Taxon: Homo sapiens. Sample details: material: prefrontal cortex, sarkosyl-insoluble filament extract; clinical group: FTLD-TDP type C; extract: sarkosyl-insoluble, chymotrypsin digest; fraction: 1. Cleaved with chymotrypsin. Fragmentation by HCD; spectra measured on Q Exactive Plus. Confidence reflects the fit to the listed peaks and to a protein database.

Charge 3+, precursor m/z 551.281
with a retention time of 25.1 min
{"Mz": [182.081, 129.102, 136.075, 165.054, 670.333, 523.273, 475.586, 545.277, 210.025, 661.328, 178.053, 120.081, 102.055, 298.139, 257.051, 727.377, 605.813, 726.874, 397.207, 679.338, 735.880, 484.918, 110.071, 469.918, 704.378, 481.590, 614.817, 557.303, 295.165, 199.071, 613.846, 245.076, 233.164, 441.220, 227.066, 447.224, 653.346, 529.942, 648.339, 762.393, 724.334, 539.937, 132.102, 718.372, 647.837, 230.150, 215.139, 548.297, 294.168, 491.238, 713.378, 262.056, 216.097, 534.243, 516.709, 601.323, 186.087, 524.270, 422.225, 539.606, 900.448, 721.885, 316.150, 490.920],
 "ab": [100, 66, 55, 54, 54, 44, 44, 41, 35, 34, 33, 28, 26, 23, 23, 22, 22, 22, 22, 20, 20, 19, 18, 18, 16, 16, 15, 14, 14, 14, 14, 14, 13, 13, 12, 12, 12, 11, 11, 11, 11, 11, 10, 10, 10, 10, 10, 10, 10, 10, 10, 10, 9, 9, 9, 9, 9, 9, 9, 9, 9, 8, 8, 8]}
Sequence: EDLNRNKETKEIY
Assignment confidence: confident
Mods: none
Formula: C70H114N20O26
Share of listed intensity explained: 40%
Cleavages seen: 6 of 12
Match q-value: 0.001
Taxon: Homo sapiens
Order taken from the database: E1-D2, N4-E8, T9-K10
Annotation:
- 102.055: a1
- 136.075: immonium Y
- 182.081: y1
- 227.066: b2-H2O
- 245.076: b2
- 295.165: y2
- 491.238: b8-H2O++
- 545.277: prec-H2O+++
- 605.813: b10-H2O++
- 614.817: b10++
- 647.837: y10++
- 648.339: y10++ 13C
- 653.346: y5
- 670.333: b11-H2O++
- 679.338: b11++
- 704.378: y11++
- 724.334: b6-H2O
- 726.874: b12-H2O++
- 727.377: b12-H2O++ 13C
- 735.880: b12++